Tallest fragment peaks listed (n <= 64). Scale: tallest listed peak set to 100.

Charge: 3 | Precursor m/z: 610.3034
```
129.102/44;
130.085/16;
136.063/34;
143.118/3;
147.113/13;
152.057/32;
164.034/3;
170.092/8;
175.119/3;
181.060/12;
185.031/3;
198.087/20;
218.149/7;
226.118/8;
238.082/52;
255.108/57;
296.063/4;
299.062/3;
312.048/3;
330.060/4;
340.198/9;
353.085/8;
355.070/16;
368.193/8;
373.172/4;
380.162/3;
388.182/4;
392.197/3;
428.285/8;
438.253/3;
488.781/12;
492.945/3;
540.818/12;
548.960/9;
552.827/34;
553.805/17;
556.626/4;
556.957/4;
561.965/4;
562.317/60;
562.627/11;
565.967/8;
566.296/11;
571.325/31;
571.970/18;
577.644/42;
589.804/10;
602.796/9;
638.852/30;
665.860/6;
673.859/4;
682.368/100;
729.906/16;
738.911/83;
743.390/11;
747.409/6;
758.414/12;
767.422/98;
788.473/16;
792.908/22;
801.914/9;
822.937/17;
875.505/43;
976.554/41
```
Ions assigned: y1 = 147.113 | y2 = 218.149 | y4 = 428.285 | y7 = 788.473 | y8 = 875.505 | y8^2+ = 438.253 | y9 = 976.554 | y9^2+ = 488.781 | y10^2+ = 552.827 | y12^2+ = 638.852 | y13^2+ = 682.368 | y14^2+ = 738.911 | y14^3+ = 492.945 | y15^2+ = 767.422 | b2 = 296.063 | b3 = 353.085 | y1-H2O = 129.102 | y1-NH3 = 130.085 | y13-NH3^2+ = 673.859 | y14-H2O^2+ = 729.906 | y15-H2O^2+ = 758.414 | y16-NH3^2+ = 822.937 | b2-H3PO4 = 198.087 | b3-H3PO4 = 255.108 | b4-H3PO4 = 368.193 | b16-H3PO4^2+ = 792.908 | precursor-H3PO4^3+ = 577.644 | LSGD internal = 373.172 | SGDK internal = 388.182
Proposed peptide: S[Phospho]QGLSGDKTSGFRPIAK (confidence 0.99)
Modifications: phosphorylation on S1 | Chemical formula: C75H126N23O28P | Precursor mass error: +0.2 ppm | Share of listed intensity explained: 64% | Bond coverage: 11 of 16 | From protein: Plakophilin-3 (PKP3, Q9Y446) | Measured neutral mass: 1827.888 Da | Stretches of unproven order: S1-Q2, G6-D7, G11-R13, P14-I15

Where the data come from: organism=Homo sapiens. The proteins had been digested by trypsin. Acquisition was done on Q Exactive Plus.